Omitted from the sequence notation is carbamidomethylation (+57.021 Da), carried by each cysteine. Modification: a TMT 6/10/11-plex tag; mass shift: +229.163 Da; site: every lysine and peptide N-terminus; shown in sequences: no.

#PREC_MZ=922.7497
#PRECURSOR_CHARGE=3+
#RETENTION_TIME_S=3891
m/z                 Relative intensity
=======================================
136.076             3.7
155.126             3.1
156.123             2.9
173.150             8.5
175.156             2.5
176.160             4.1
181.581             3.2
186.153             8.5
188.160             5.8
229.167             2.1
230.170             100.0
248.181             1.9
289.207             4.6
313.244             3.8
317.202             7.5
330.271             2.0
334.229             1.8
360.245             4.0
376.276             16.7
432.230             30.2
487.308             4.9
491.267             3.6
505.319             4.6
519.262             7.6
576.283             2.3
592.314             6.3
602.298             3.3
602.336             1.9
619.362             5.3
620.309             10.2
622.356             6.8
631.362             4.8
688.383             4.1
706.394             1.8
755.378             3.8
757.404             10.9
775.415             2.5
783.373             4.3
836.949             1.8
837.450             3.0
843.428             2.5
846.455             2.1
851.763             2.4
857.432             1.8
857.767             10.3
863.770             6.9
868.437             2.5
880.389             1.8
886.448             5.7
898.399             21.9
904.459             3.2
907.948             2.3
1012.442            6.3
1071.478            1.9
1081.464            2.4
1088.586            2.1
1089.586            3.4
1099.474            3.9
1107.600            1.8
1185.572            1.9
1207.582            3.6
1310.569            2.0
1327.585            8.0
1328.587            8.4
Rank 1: SDSTYDNS(+79.97)LDKES(+79.97)SNEK
Confidence: likely, 70%
Other possibilities: SDSTYDNS(+79.97)LDKESS(+79.97)NEK [unlikely, 30%]
These differ only in where the modification sits.
Protein: choline-phosphate cytidylyltransferase (PF3D7_1316600, Q8IEE9); Neutral mass: 2765.227 Da
Assigned peaks (first sequence):
376.28 y1
505.32 y2
619.36 y3
706.39 y4
317.20 b1
432.23 b2
519.26 b3
620.31 b4
783.37 b5
898.40 b6
1012.44 b7
487.31 y2-H2O
602.34 y3-NH3
688.38 y4-H2O
775.42 y5-H3PO4
904.46 y6-H3PO4
631.36 y7-H3PO4++
602.30 b4-H2O
880.39 b6-H2O
1081.46 b8-H3PO4
289.21 a1
491.27 a3
592.31 a4
755.38 a5
136.08 imm(Y)
230.17 cleaved tag

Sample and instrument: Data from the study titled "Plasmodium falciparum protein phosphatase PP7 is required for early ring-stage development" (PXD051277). The sample is from Plasmodium falciparum 3D7. Experimental condition: strain: 3D7 DiCre PP7-HA:loxP; material: schizonts (saponin-lysed parasite pellet); medium: RPMI 1640 with Albumax II in human erythrocytes; extract: SMOAC phosphopeptide enrichment, basic reversed-phase fractionation; tmt channels: vehicle (DMSO) vs rapamycin-induced PP7 disruption, 5 each; fraction: fraction 4. Protease: trypsin. Mass spectrometer Orbitrap Eclipse, fragmentation HCD.